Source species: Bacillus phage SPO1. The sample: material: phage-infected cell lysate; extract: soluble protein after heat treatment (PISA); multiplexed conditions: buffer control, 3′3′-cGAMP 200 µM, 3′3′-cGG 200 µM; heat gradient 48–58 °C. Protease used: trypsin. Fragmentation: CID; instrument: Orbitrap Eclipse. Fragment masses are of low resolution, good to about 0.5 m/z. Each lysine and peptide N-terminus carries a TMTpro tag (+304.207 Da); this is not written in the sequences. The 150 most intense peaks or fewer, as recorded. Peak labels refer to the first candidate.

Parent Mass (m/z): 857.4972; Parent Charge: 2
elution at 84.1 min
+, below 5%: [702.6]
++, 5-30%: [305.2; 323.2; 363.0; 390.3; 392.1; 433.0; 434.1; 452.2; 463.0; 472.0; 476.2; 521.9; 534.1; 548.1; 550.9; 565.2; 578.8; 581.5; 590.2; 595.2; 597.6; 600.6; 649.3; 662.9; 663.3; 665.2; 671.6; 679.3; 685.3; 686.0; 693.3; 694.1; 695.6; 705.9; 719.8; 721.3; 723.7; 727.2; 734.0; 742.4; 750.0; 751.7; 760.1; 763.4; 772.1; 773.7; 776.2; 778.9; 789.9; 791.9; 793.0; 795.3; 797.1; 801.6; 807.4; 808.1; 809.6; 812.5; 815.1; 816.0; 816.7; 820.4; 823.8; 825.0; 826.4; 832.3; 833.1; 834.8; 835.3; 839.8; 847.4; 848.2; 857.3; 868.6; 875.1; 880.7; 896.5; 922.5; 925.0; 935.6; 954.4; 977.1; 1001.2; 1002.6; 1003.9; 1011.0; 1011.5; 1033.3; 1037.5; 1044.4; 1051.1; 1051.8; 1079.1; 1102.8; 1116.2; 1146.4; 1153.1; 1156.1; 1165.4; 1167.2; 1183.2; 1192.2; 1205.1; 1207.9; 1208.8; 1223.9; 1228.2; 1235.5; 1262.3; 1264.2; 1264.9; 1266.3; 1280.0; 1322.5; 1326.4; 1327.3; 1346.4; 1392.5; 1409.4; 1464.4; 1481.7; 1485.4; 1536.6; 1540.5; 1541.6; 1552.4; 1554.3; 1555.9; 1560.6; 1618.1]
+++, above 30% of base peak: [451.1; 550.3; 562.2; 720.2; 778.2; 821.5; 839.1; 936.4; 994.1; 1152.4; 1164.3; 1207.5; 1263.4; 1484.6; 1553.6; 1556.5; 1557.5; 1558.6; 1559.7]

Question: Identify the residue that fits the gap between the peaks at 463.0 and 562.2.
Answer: Taking the difference yields 99.2, in agreement with valine (V), residue mass 99.1.

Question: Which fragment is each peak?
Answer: y1 +K (451.1), y2 +V (550.3), y3 +I (663.3), y4 +G (720.2), y6 +SE (936.4), y8 +TD (1152.4), y10 +AV (1322.5), b1 +S (392.1), b2 +A (463.0), b3 +V (562.2), b5 +TD (778.2), b9 (1164.3), b10 +V (1263.4), y1-NH3 (434.1), y5-NH3 (832.3), b5-H2O (760.1), b8-H2O (1033.3), b9-H2O (1146.4), a3 (534.1), y1 13C (452.2), y4 13C (721.3), b9 13C (1165.4), b10 13C (1264.2)

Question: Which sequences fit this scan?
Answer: SAVTDSEGIVK (confidence 0.99)

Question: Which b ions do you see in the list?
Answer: b1, b2, b3, b5, b9 and b10.

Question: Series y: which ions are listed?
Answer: y1, y2, y3, y4, y6, y8 and y10.

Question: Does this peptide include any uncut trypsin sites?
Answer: Missed sites: 0.